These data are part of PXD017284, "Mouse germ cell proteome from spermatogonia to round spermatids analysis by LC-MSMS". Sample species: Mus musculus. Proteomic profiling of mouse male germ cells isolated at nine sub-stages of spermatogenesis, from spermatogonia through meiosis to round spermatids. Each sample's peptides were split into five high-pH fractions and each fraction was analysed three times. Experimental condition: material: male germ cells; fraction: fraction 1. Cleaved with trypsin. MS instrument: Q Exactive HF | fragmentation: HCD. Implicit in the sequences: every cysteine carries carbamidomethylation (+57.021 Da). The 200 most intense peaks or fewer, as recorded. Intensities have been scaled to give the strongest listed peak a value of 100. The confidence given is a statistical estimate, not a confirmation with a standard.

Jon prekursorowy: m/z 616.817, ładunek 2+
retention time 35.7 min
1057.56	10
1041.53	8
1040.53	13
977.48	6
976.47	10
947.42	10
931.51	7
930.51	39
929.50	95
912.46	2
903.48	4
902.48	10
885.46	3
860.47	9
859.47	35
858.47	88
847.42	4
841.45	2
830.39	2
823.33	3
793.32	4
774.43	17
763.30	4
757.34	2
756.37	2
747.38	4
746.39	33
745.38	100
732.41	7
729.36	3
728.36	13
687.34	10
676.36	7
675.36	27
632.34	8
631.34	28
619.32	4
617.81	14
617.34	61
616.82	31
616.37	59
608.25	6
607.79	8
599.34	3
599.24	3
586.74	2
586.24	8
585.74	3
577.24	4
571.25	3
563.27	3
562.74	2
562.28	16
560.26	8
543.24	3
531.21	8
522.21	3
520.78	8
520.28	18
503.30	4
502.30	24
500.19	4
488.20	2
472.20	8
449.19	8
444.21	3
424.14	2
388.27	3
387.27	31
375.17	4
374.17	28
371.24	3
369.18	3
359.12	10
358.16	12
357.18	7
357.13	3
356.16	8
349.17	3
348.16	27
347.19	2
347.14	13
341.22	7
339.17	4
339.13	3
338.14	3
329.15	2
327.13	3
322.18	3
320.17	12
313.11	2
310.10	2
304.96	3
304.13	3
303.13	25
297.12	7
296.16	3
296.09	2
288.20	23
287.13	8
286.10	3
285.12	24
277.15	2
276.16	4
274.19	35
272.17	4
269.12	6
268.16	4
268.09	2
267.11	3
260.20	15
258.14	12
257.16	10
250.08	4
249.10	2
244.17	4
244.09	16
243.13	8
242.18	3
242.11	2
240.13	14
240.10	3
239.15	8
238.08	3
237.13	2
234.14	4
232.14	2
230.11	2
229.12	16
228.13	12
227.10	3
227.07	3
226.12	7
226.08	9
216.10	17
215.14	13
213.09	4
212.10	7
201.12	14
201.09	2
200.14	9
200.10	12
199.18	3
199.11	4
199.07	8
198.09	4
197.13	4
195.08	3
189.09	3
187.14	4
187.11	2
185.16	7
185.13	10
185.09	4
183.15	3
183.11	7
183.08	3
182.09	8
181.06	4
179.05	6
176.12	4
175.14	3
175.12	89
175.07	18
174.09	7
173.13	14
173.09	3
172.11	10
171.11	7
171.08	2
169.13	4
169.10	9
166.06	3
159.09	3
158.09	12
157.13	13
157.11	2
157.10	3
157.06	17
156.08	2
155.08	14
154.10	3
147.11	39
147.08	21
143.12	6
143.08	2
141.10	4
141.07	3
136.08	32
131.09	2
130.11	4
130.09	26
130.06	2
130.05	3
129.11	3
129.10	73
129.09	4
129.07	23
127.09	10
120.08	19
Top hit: SSQALNEDIVR selected as M+1 - fairly high, 90%
Formula: C50H86N16O20
Explained intensity: 49%
Cleavages seen: 9 of 10
Peak labels: 129.11 -> imm. R, 147.08 -> a2, 157.06 -> b2-H2O, 157.11 -> y1-H2O, 157.13 -> internal-AL-CO, 158.09 -> y1-NH3, 172.11 -> internal-QA-CO, 175.07 -> b2, 175.12 -> y1, 176.12 -> y1 M+1, 185.13 -> internal-AL, 198.09 -> internal-SQ-H2O, 200.10 -> internal-QA, 200.14 -> internal-LN-CO, 201.12 -> internal-DI-CO, 216.10 -> internal-SQ, 226.08 -> internal-NE-H2O, 228.13 -> internal-LN, 229.12 -> internal-DI, 244.09 -> internal-NE, 257.16 -> y2-NH3, 269.12 -> internal-SQA-H2O, 274.19 -> y2, 285.12 -> b3-H2O, 286.10 -> b3-NH3, 287.13 -> internal-SQA, 303.13 -> b3, 339.17 -> internal-LNE-H2O, 356.16 -> b4-H2O, 357.18 -> internal-LNE, 358.16 -> internal-EDI, 359.12 -> internal-NED, 374.17 -> b4, 375.17 -> b4 M+1, 387.27 -> y3, 388.27 -> y3 M+1, 472.20 -> internal-LNED, 502.30 -> y4, 503.30 -> y4 M+1, 520.28 -> y9-H2O^2, 520.78 -> y9-H2O^2 M+1, 631.34 -> y5, 632.34 -> y5 M+1, 745.38 -> y6, 746.39 -> y6 M+1, 747.38 -> y6 M+2, 858.47 -> y7, 859.47 -> y7 M+1, 860.47 -> y7 M+2, 929.50 -> y8, 930.51 -> y8 M+1, 931.51 -> y8 M+2, 1040.53 -> y9-NH3, 1041.53 -> y9-NH3 M+1, 1057.56 -> y9